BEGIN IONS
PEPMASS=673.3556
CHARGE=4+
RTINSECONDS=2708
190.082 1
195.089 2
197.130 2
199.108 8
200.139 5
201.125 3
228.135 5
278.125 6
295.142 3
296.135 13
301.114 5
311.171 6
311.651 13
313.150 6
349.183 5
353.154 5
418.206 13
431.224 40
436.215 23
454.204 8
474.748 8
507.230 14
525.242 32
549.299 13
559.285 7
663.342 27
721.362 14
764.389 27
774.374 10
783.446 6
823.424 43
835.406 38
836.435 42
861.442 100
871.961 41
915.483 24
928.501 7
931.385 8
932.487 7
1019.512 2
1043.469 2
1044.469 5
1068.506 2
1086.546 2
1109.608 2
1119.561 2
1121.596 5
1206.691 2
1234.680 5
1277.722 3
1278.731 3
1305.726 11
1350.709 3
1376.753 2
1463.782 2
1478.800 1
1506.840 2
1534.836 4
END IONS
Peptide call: SAHGTAPVNIAGSRTPAGLAPTNLSSSR
How sure: 0.99
Modifications: none
Formula: C112H188N38O39
Error: +1.4 ppm
Bond coverage: 17 of 27
Protein match: Serine/arginine repetitive matrix protein 2 (Srrm2, Q8BTI8)
Position in protein: 2296-2323
Taxon: Mus musculus
Neutral mass: 2689.393 Da
Assignments: 861.442 = y8; 823.424 = b18++; 836.435 = y17++; 871.961 = y18++; 431.224 = y8++; 835.406 = b9; 525.242 = b6; 663.342 = y6; 764.389 = y7; 915.483 = b20++; 436.215 = y4; 721.362 = b8; 507.230 = b6-H2O; 549.299 = y5; 418.206 = b9++; 311.651 = b7++; 296.135 = b3; 454.204 = b5; 199.108 = internal TP; 474.748 = b10++; 928.501 = y19++; 932.487 = y9; 311.171 = internal PVN; 313.150 = internal PTN; 278.125 = b3-H2O; 200.139 = internal NI-CO; 228.135 = internal NI; 349.183 = y3; 353.154 = b4; 295.142 = internal PTN-H2O; 201.125 = internal LS; 197.130 = internal PV; 195.089 = internal HG

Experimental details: Material from Mus musculus was analysed. Experimental condition: material: nuclear extract; extract: GFP-trap immunoprecipitate. The proteins had been digested by trypsin. Setup: Q Exactive HF-X, HCD.